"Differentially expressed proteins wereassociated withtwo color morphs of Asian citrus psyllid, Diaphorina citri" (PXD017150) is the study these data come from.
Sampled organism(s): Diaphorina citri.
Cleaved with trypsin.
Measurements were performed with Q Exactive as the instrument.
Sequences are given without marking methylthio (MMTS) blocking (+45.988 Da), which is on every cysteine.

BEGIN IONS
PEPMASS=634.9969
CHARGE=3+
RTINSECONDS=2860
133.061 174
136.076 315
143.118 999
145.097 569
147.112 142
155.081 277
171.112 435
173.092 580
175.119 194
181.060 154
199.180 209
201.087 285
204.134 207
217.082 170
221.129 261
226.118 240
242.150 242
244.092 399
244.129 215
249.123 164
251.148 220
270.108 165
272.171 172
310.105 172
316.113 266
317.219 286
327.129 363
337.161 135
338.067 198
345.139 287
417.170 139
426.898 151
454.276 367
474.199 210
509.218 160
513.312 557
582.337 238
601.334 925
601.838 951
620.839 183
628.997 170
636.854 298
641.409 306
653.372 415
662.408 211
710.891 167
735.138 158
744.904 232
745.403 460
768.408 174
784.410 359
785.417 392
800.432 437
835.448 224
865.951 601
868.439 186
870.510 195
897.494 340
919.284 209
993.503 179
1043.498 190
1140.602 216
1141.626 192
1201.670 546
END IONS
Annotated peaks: 147.112 (y1) | 204.134 (y2) | 317.219 (y3) | 454.276 (y4) | 582.337 (y5) | 653.372 (y6) | 784.410 (y7) | 897.494 (y8) | 1140.602 (y10) | 865.951 (y15++) | 173.092 (b2) | 155.081 (b2-H2O) | 270.108 (b3-H2O) | 145.097 (a2) | 628.997 (prec-H2O+++) | 327.129 (internal TDQ-H2O) | 337.161 (internal AQH) | 345.139 (internal TDQ)
Best match: ATDQTFVDKLMAQHLGK - 0.99
Mods: none
Molecular formula: C83H135N23O26S
Explained intensity: 30%
Cleavages seen: 10 of 16
Source protein: Myosin heavy chain, muscle-like isoform X2 (LOC103524328, A0A3Q0JLG5)
Residues the ladder does not order: A1-T2, D3-V7, D8-K9